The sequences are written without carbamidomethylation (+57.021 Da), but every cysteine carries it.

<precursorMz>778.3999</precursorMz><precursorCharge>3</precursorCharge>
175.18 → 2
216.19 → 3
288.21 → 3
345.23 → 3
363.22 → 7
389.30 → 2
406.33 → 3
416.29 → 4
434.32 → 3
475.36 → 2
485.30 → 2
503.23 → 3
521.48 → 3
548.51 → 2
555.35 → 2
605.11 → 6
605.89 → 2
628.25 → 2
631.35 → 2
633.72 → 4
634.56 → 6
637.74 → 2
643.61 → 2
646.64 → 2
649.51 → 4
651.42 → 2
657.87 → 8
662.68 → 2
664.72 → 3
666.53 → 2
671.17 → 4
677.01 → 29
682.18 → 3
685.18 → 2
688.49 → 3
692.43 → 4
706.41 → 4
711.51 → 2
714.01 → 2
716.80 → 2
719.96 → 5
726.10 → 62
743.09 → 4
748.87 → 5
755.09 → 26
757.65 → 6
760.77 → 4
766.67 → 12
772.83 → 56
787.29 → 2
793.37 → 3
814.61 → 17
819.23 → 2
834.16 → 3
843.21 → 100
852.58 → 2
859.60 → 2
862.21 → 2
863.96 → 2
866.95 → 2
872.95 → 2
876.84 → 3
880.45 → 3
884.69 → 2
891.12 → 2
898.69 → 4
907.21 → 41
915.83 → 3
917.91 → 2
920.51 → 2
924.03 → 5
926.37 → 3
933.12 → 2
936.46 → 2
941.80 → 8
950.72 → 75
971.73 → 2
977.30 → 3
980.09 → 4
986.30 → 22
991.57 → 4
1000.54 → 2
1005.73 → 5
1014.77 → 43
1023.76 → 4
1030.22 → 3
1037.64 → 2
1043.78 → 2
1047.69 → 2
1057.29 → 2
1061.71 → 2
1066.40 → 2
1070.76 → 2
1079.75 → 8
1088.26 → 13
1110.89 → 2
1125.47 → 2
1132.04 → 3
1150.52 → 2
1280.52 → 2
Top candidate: ASFGASKGSSASSISSRVYQVTR
Conf.: 99%
Formula: C98H161N31O35 | Theoretical neutral mass: 2332.1771 Da | Error: +0.3 ppm | Intensity explained: 70% | Bond coverage: 13 of 22 | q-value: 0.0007 | Source protein: Desmin (DES, A0A6J0THG0) | Position in protein: 30-52 | Species: Pogona vitticeps | Order taken from the database: A11-S13, I14-Q20, V21-T22
Assignments:
| m/z | ion |
|---|---|
| 175.18 | y1 +R |
| 814.61 | y15++ |
| 843.21 | y16++ +G |
| 907.21 | y17++ +K |
| 950.72 | y18++ +S |
| 986.30 | y19++ +A |
| 657.87 | y19+++ |
| 1014.77 | y20++ +G |
| 677.01 | y20+++ |
| 1088.26 | y21++ +F |
| 726.10 | y21+++ |
| 755.09 | y22+++ +S |
| 363.22 | b4 |
| 434.32 | b5 +A |
| 706.41 | b8 +SKG |
| 793.37 | b9 +S |
| 880.45 | b10 +S |
| 1125.47 | b13 +ASS |
| 980.09 | b20++ |
| 631.35 | b7-H2O |
| 941.80 | y18-H2O++ or y18-NH3++ |
| 772.83 | parent-H2O+++ |

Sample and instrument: Sample source (organism): Pogona vitticeps. Proteolytic enzyme: trypsin. Spectrometer: Orbitrap Fusion Lumos. Fragments were measured at unit resolution, so match them within 0.5 m/z.